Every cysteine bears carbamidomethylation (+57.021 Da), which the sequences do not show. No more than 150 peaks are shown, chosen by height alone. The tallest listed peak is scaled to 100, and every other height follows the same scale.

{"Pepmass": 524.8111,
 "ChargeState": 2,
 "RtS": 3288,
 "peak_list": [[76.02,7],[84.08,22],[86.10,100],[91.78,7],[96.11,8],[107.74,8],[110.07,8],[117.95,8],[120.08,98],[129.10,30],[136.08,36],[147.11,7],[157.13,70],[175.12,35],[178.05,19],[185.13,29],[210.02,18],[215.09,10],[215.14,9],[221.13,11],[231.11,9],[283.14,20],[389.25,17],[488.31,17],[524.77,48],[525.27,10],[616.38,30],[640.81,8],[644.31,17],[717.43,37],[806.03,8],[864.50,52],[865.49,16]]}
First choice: ALFTQVLTR (confidence 99%)
Modifications: none
Elemental formula: C48H81N13O13
Theoretical neutral mass: 1047.6077 Da
Precursor mass error: -0.0 ppm
Explained intensity: 62%
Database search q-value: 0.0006
From protein: Amidase domain-containing protein (ASPBRDRAFT_138510, A0A1L9U3M9)
Measured neutral mass: 1047.608 Da
Order taken from the database: A1-L2, L7-T8
What each peak is: immonium L/I at 86.10, immonium F at 120.08, a2 at 157.13, y7 at 864.50, y6 at 717.43, y1 at 175.12, y5 at 616.38, b2 at 185.13, y3 at 389.25, y4 at 488.31, y7 isotope at 865.49, internal LT at 215.14

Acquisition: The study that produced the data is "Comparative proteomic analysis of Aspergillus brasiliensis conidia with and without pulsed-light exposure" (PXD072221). The sample was prepared from Aspergillus brasiliensis CBS 101740. Recorded for this sample: strain: CBS 101740; material: conidia; treatment: pulsed light; dose: 1.24 J/cm2. Protease used: trypsin. Acquisition was done on Q Exactive HF.